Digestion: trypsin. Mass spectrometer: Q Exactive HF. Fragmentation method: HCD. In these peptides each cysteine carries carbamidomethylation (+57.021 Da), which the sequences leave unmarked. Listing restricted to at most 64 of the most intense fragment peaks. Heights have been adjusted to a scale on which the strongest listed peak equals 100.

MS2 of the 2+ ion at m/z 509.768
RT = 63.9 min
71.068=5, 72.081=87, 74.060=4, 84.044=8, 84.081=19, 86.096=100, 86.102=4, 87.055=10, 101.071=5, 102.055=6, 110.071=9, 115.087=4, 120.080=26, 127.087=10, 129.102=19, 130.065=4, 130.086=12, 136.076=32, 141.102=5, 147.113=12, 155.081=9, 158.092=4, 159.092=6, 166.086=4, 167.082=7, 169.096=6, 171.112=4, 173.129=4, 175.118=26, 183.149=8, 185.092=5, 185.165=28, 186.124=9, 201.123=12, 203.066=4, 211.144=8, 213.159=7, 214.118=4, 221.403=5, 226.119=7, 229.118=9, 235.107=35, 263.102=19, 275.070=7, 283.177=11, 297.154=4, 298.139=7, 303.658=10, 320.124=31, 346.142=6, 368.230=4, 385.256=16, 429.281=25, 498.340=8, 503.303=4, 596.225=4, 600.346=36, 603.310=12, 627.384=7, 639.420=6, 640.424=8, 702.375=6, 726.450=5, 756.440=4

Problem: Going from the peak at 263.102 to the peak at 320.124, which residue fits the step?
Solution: The distance between the peaks is 57.022, which fits the residue mass of glycine (G), 57.021.

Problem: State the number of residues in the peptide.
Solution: Peptide length = 10 residues.

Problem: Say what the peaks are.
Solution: 175.118 -> y1 | 600.346 -> y6 | 756.440 -> y8 | 263.102 -> b2 | 320.124 -> b3 | 158.092 -> y1-NH3 | 235.107 -> a2 | 127.087 -> internal PG-CO | 155.081 -> internal PG | 72.081 -> V immonium | 74.060 -> T immonium | 86.096 -> L/I immonium | 120.080 -> F immonium

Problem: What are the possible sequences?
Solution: DFGVPGGTLR 99%